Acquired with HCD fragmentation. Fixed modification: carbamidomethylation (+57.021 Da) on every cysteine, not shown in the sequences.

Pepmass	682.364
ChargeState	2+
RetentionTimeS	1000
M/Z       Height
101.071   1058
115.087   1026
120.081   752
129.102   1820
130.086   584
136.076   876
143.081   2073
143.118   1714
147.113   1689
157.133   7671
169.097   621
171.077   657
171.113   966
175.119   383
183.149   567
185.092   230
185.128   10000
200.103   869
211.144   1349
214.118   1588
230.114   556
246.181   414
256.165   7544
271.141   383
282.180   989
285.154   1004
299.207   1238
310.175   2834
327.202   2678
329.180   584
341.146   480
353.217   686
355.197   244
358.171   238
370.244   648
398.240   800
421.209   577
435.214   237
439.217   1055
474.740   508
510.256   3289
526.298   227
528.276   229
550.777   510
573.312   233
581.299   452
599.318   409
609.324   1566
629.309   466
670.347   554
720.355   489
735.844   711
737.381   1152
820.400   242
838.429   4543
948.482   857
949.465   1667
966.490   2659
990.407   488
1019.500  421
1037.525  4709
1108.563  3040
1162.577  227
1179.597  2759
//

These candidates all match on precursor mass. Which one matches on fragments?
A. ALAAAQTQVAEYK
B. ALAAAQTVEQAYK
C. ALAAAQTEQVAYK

Candidate A.

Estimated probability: 99%
Peak labels: 101.071 (Q immonium), 115.087 (internal AA-CO), 129.102 (y1-H2O), 130.086 (y1-NH3), 136.076 (Y immonium), 143.081 (internal AA), 143.118 (internal VA-CO), 147.113 (y1), 157.133 (a2), 171.113 (internal VA), 185.128 (b2), 200.103 (internal AQ), 214.118 (internal AAA), 230.114 (internal QT), 256.165 (b3), 271.141 (internal AAQ), 299.207 (a4), 310.175 (y2), 327.202 (b4), 329.180 (internal TQV), 358.171 (internal QTQ), 370.244 (a5), 398.240 (b5), 421.209 (y3-H2O), 439.217 (y3), 474.740 (y8-H2O(2+)), 510.256 (y4), 526.298 (b6), 581.299 (y11-H2O(2+)), 609.324 (y5), 720.355 (y6-NH3), 737.381 (y6), 838.429 (y7), 948.482 (y8-H2O), 949.465 (y8-NH3), 966.490 (y8), 1037.525 (y9), 1108.563 (y10), 1162.577 (y11-NH3), 1179.597 (y11)